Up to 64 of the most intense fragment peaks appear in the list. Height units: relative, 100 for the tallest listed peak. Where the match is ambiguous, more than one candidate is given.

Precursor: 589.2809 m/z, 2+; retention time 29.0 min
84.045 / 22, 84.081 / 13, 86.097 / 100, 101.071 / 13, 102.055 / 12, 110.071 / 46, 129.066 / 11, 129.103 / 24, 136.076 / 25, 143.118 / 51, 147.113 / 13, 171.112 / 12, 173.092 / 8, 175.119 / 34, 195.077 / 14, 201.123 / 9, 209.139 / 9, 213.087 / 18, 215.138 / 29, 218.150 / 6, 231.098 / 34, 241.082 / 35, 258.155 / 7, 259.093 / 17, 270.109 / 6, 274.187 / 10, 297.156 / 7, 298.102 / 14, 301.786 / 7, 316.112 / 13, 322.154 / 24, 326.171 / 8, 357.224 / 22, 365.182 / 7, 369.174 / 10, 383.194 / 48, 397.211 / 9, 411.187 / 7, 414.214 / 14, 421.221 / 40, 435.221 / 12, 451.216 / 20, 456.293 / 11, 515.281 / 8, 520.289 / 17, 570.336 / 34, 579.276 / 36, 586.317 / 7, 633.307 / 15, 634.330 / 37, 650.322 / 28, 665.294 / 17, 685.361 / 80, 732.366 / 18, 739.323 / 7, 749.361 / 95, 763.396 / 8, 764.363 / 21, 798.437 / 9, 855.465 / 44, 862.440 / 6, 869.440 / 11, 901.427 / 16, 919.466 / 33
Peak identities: y1 (175.119); y2 (322.154); y3 (421.221); y4 (520.289); y5 (634.330); y6 (749.361); y7 (862.440); y8 (919.466); b2 (259.093); b3 (316.112); y2-CH4SO (258.155); y3-CH4SO (357.224); y4-CH4SO (456.293); y5-CH4SO (570.336); y6-CH4SO (685.361); y8-CH4SO (855.465); b2-H2O (241.082); b3-H2O (298.102); b4-H2O (411.187); b7-H2O (739.323); a1 (102.055); a2 (231.098); Imm-E-H2O (84.045); Imm-L/I (86.097)
Matches: {"EEGIDNVVM[+15.9949]R": "secure, 99%"}
Modifications: oxidation on M9; Molecular formula: C47H80N14O19S; Cleavages seen: 8 of 9; Protein match: CENP-V/GFA domain-containing protein (SMACR_02294, A0A8S8ZJ60); Protein's organism: Sordaria macrospora; Precursor neutral mass: 1176.547 Da; Order not fixed by the main ion series: none

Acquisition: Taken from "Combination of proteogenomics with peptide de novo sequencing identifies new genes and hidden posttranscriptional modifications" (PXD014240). Sample source (organism): Sordaria macrospora. Recorded for this sample: strain: R19027 (wild type); genotype: wild type; genome: PRJNA391581; material: mycelium; time: 7 days; medium: BMM liquid medium; method: trypsin digestion, pH 8. Digest: trypsin.